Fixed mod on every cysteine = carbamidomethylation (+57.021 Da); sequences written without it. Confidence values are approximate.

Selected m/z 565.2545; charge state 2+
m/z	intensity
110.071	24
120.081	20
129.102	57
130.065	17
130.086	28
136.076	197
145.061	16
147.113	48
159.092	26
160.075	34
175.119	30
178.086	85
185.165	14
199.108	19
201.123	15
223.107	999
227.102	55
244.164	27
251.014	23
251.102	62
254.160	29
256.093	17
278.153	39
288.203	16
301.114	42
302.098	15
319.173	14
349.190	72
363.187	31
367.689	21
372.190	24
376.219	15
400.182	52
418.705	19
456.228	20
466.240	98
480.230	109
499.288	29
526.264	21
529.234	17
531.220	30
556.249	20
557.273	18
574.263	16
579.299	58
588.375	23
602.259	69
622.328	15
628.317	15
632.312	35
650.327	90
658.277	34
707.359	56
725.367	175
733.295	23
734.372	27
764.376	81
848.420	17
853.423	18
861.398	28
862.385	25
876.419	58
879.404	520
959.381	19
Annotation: 147.113 is y1 +K, 278.153 is y2 +M, 349.190 is y3 +A, 480.230 is y4 +M, 579.299 is y5 +V, 707.359 is y7 +GA, 764.376 is y8 +G, 879.404 is y9 +N[+0.9840], 251.102 is b2 +SY, 129.102 is y1-H2O, 130.086 is y1-NH3, 862.385 is y9-NH3, 223.107 is a2, 556.249 is prec-H2O++, 301.114 is int(N[+0.9840]GGA), 136.076 is immonium Y
ID: SYN[+0.9840]GGAVMAMK
Certainty: 99%
Mods: deamidation on N3
Molecular formula: C47H76N12O16S2
Monoisotopic mass: 1128.4944 Da
Error: +0.1 ppm
Matched intensity: 61%
Bond coverage: 8 of 10
Protein: Proteasome subunit beta type-3 (PSMB3, P49720)
Location: 5-15
Measured neutral mass: 1128.494 Da
Stretches of unproven order: S1-Y2, G5-A6

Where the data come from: The sample material stems from Homo sapiens. Fragmentation was carried out by HCD.